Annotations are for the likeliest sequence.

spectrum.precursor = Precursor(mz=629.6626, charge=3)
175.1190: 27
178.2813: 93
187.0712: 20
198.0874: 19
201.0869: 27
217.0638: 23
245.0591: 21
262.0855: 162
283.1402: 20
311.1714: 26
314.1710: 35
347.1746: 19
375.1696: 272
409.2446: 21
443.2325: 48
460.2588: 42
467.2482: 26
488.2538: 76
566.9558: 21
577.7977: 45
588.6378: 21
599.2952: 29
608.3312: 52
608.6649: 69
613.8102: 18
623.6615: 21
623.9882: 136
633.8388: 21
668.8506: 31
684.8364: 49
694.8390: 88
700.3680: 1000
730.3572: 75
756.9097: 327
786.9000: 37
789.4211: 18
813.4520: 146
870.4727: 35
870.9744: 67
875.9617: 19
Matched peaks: 175.12 -> y1, 187.07 -> int. GE, 198.09 -> b2-CH4SO, 245.06 -> b2-NH3, 262.09 -> b2, 311.17 -> b3-CH4SO, 347.17 -> a3, 375.17 -> b3, 460.26 -> a4, 488.25 -> b4, 608.33 -> p-CH4SO+++, 608.66 -> p-CH4SO+++ isotope, 623.66 -> p-H2O+++, 623.99 -> p-NH3+++, 700.37 -> y12++, 756.91 -> y13++, 813.45 -> y14++, 870.47 -> y15++, 870.97 -> y15++ isotope
Top hit: M(+15.99)NLIPTVIEQTNRGER
Estimated probability: 90%
PTMs: oxidation on M1 | Calculated mass: 1885.9680 Da | Intensity explained: 77% | Backbone bonds with an ion: 5 of 15 | From protein: ATP-dependent Clp protease proteolytic subunit (clpP, P80244) | Residues: 1-16 | Precursor neutral mass: 1885.966 Da | Residues the ladder does not order: P5-E15

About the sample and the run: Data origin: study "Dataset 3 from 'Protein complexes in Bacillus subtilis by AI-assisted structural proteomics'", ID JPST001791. Sample: Bacillus subtilis subsp. subtilis str. 168. Sample details: strain: 168; material: cells, soluble proteome; treatment: in-cell crosslinking with DSSO; extract: crosslinked peptides enriched by cation exchange and size exclusion chromatography. The proteins underwent trypsin digestion. Data were collected on Orbitrap Fusion Lumos.